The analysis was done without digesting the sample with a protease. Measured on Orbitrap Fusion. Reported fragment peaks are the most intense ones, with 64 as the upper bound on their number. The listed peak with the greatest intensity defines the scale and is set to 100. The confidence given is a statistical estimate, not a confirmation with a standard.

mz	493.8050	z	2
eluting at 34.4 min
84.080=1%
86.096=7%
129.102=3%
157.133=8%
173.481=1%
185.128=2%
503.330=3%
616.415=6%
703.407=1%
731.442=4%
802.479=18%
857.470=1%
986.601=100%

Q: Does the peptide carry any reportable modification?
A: Negative.

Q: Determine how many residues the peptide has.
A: Residues: 9.

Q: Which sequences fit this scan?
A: AIADIKRTV (very strong)

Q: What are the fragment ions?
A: {"immonium K-NH3": 84.080, "immonium L/I": 86.096, "a2": 157.133, "b2": 185.128, "y4": 503.330, "y5": 616.415, "y6": 731.442, "y7": 802.479, "precursor": 986.601}

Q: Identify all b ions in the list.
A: b2.

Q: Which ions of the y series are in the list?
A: y4, y5, y6 and y7.